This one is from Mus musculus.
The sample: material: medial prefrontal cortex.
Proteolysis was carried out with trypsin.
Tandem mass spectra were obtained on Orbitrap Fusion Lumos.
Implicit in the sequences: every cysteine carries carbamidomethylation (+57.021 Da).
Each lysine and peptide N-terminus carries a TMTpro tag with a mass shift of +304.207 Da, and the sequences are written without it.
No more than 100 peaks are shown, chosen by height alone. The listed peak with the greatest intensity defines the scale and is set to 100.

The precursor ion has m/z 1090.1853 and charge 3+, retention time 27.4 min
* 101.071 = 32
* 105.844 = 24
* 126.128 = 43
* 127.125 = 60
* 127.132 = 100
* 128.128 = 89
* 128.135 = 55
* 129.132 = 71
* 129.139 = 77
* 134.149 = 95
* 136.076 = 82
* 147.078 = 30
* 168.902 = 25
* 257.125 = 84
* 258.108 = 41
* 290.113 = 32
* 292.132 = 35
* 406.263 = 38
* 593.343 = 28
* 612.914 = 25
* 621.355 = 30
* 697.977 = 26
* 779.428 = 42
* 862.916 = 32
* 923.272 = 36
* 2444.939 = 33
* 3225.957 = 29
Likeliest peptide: TSQTGPSAQQQRPYGYEQGQYGNYQQ
Chance of being right: 0.60
Could also be: n/a
Ions assigned:
- Imm-Q, 101.071
- reporter, 126.128
- reporter, 127.125
- reporter, 127.132
- reporter, 128.128
- reporter, 128.135
- reporter, 129.132
- reporter, 129.139
- reporter, 134.149
- Imm-Y, 136.076
- y1, 147.078
- y2-H2O, 257.125
- y2-NH3, 258.108
- b1, 406.263
- b3, 621.355
- b5, 779.428